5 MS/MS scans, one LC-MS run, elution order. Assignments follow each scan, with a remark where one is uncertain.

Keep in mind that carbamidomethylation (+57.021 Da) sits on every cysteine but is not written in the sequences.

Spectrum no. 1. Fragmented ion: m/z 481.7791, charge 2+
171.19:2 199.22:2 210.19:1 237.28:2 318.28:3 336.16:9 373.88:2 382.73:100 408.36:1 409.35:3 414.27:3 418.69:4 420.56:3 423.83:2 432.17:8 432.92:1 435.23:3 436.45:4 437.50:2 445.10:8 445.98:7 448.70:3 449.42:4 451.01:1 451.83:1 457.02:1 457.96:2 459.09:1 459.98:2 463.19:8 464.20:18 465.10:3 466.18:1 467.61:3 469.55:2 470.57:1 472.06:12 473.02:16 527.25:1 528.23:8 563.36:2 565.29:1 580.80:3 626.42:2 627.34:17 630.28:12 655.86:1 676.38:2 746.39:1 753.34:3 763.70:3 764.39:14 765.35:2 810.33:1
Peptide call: VVHVNGFGK[Label:13C(6)]
Match confidence: almost certain, 99%
Backbone bonds with an ion: 6 of 8
Neutral mass: 961.544 Da
Labelled peaks:
414.27	y4
528.23	y5
627.34	y6
764.39	y7
382.73	y7^2+
432.17	y8^2+
336.16	b3
435.23	b4
753.34	b7
318.28	b3-H2O
473.02	prec-H2O^2+
765.35	y7 isotope

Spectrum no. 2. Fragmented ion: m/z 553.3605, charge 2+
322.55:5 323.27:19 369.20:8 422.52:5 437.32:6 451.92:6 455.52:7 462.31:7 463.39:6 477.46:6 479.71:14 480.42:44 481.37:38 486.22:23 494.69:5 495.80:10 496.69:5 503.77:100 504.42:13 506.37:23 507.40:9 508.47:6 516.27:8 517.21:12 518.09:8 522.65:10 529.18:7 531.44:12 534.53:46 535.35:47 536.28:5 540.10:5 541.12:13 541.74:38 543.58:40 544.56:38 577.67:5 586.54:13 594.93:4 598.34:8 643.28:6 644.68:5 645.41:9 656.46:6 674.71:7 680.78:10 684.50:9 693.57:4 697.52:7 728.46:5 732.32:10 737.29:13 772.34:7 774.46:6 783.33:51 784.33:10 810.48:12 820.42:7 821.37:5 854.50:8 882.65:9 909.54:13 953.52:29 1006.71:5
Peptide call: VPVIR[Label:13C(6)]PDVAK[Label:13C(6)]
Match confidence: almost certain, 99%
Backbone bonds with an ion: 8 of 9
Neutral mass: 1104.706 Da
Labelled peaks:
323.27	y3
535.35	y5
697.52	y6
810.48	y7
909.54	y8
1006.71	y9
503.77	y9^2+
783.33	b7
882.65	b8
953.52	b9
854.50	a8
536.28	y5 isotope
784.33	b7 isotope

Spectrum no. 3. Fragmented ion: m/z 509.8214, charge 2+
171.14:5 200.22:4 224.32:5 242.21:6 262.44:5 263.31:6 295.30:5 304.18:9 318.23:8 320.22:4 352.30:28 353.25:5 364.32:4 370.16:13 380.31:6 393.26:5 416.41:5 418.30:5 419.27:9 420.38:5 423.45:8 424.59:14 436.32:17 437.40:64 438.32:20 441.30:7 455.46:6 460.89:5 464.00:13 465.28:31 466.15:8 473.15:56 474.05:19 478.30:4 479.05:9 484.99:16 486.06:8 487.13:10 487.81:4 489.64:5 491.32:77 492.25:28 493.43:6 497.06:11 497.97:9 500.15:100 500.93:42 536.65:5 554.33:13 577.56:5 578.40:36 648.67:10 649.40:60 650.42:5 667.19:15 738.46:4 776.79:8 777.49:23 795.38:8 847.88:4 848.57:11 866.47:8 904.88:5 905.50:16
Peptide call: LGAQALLGAAK[Label:13C(6)]
Match confidence: almost certain, 99%
Backbone bonds with an ion: 10 of 10
Neutral mass: 1017.628 Da
Labelled peaks:
295.30	y3
352.30	y4
465.28	y5
578.40	y6
649.40	y7
777.49	y8
848.57	y9
905.50	y10
171.14	b2
242.21	b3
370.16	b4
441.30	b5
554.33	b6
795.38	b9
866.47	b10
466.15	y5 isotope

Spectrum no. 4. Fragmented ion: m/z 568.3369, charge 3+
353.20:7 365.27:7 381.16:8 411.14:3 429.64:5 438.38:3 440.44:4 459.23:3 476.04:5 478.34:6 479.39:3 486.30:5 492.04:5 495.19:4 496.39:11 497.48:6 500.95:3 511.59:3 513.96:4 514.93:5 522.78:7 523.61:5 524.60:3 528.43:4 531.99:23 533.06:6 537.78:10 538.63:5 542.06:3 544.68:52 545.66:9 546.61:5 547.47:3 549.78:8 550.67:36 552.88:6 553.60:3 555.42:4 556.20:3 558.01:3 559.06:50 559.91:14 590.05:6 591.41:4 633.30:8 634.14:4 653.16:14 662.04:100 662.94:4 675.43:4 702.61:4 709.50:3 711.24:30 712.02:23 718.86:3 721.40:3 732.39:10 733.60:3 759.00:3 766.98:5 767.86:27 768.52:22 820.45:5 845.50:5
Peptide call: APLVGSPVHLGPSQPLK[Label:13C(6)]
Match confidence: almost certain, 99%
Backbone bonds with an ion: 8 of 16
Neutral mass: 1701.989 Da
Labelled peaks:
675.43	y6
732.39	y7
845.50	y8
633.30	y12^2+
662.04	y13^2+
767.86	y15^2+
544.68	y16^3+
381.16	b4
438.38	b5
721.40	b8
711.24	y14^2+ or b15-NH3^2+

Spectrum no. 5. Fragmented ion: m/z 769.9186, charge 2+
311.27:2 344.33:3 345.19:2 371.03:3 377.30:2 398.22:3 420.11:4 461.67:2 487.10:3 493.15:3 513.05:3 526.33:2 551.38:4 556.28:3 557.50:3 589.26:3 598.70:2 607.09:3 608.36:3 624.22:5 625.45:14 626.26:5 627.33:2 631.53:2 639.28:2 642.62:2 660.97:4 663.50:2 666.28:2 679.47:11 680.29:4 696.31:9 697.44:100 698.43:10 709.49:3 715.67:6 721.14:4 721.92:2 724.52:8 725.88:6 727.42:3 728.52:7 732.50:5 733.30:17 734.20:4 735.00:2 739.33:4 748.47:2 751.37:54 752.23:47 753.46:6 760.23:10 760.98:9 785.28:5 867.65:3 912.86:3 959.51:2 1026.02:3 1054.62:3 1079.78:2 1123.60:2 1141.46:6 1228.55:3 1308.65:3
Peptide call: AIWAALQTQASSSAK[Label:13C(6)]
Match confidence: more likely than not, 75%
Neutral mass: 1537.823 Da
Labelled peaks:
311.27	y3
398.22	y4
556.28	y6
785.28	y8
371.03	b3
513.05	b5
1054.62	b10
1141.46	b11
1228.55	b12
666.28	y7-H2O
608.36	b6-H2O
1123.60	b11-H2O
760.98	prec-H2O^2+

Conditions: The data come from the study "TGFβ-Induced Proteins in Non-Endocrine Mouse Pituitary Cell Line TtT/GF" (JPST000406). Biological source: Mus musculus. Recorded for this sample: strain: TtT/GF; material: cultured cells; silac mix: vehicle (light) and TGFβ (heavy); fraction: fraction 23. Protease used: trypsin. Recorded on LTQ Orbitrap. Fragment masses are of low resolution, good to about 0.5 m/z.